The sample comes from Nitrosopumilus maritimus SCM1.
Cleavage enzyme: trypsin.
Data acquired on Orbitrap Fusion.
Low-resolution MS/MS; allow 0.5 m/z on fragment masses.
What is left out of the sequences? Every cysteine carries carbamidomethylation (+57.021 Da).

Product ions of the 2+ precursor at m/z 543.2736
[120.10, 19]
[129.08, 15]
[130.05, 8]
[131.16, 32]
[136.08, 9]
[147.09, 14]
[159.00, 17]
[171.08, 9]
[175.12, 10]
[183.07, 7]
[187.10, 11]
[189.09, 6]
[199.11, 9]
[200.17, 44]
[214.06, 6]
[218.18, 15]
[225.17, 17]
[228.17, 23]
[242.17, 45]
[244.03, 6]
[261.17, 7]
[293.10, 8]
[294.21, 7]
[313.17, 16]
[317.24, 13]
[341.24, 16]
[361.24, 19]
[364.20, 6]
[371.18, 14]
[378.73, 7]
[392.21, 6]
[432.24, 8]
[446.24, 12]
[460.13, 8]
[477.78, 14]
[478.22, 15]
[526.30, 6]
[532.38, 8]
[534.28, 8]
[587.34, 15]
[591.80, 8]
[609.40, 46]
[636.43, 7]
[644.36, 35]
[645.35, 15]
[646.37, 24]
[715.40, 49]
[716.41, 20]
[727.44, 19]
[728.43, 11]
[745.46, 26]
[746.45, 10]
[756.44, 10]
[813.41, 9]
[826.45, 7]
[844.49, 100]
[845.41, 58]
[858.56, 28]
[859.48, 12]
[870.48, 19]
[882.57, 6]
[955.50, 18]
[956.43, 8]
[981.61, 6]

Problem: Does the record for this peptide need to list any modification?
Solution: No modification to report.

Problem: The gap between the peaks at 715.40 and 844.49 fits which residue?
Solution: A difference of 129.09 is observed; it matches glutamate (E), residue mass 129.04.

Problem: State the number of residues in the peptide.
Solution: The peptide is 9 residues long.

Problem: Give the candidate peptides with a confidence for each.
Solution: {"LQEAGPEWR": "99%"}

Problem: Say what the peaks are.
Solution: 175.12 y1 | 361.24 y2 | 587.34 y4 | 644.36 y5 | 715.40 y6 | 844.49 y7 | 242.17 b2 | 371.18 b3 | 826.45 y7-H2O | 955.50 y8-NH3 | 225.17 b2-NH3 | 214.06 a2 | 534.28 precursor-H2O^2+ | 159.00 imm. W | 645.35 y5 isotope | 716.41 y6 isotope | 845.41 y7 isotope | 956.43 y8-NH3 isotope

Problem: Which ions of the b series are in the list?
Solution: b2 and b3.

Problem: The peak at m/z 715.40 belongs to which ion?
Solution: Peak m/z 715.40 -> y6: the last 6 residues (AGPEWR), charge 1+.

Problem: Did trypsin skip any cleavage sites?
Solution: It has none.